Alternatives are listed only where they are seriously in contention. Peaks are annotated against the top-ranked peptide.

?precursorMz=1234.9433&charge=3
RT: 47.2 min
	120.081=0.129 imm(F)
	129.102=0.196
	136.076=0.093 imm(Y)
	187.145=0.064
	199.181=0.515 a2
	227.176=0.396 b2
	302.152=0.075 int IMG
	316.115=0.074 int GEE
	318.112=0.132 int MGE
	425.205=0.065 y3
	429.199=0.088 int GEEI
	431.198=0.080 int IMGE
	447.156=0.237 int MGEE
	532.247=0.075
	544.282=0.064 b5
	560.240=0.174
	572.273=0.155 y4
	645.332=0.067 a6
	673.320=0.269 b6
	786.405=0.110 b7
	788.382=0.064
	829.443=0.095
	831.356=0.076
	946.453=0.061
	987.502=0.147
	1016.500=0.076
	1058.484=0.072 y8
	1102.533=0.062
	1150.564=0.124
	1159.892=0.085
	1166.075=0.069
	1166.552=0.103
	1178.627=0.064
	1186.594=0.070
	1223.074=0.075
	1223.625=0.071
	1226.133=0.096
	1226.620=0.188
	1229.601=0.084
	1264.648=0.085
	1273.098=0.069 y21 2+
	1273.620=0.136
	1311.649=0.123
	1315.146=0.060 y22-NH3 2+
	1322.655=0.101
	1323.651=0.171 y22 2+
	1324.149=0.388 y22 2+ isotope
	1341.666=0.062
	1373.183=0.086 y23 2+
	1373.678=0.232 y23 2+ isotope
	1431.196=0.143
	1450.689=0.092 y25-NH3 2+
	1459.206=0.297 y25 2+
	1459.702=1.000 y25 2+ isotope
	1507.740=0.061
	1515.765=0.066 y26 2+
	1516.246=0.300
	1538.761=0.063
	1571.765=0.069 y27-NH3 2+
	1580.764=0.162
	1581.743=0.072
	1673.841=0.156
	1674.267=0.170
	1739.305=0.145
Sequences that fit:
1. LIMGEEIGDVTTLEDNTSLEEVKKELEDFKYD	probable
Formula: C161H256N36O61S
Monoisotopic mass: 3701.7757 Da
Error: +8.7 ppm
Bonds covered: 10 of 31
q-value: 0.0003
Neutral mass: 3701.808 Da

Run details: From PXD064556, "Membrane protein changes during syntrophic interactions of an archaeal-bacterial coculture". The study covers Nitratidesulfovibrio vulgaris str. Hildenborough and Methanococcus maripaludis S2. Experimental condition: treatment: monoculture; material: whole cells; medium: CCMA medium, anaerobic, 37 °C; time: stationary phase. Enzymatic digestion was performed using trypsin. Fragmentation by HCD; spectra measured on Orbitrap Exploris 480.